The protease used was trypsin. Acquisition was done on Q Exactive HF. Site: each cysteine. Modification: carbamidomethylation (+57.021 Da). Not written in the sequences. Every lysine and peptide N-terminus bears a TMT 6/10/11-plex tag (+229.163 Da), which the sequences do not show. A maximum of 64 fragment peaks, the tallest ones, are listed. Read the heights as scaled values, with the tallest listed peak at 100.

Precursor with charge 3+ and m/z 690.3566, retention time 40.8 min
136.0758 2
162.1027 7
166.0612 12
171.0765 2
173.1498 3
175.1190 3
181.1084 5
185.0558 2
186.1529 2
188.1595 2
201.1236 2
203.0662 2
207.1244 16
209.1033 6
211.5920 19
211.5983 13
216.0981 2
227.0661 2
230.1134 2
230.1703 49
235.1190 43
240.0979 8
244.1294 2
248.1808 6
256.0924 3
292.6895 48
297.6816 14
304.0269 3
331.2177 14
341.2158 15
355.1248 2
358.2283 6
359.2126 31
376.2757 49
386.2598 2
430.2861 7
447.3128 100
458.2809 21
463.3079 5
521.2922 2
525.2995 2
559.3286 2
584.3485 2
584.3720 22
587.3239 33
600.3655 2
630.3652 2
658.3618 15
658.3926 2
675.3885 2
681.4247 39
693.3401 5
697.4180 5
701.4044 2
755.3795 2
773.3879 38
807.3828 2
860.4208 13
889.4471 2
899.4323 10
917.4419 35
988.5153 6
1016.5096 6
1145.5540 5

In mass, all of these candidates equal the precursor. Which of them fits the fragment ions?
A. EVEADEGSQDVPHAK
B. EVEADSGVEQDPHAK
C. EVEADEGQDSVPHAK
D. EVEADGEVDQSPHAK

Chosen: B (EVEADSGVEQDPHAK). Matched b and y fragment ions: 11 for A, 15 for B, 11 for C and 11 for D.

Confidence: 99%
Labelled peaks: 447.3128: y2 | 376.2757: y1 | 230.1703: whole tag | 292.6895: y3^2+ | 235.1190: internal PH | 681.4247: y4 | 773.3879: b5 | 917.4419: b7 | 587.3239: b3 | 359.2126: b1 | 584.3720: y3 | 458.2809: b2 | 207.1244: internal PH-CO | 658.3618: b4 | 341.2158: y4^2+ | 331.2177: a1 | 860.4208: b6 | 899.4323: b7-H2O | 430.2861: a2 | 1016.5096: b8 | 209.1033: internal HA | 988.5153: a8 | 181.1084: internal HA-CO | 1145.5540: b9 | 185.0558: internal DS-H2O | 889.4471: a7 | 559.3286: a3 | 630.3652: a4 | 203.0662: internal DS | 244.1294: internal SGV | 755.3795: b5-H2O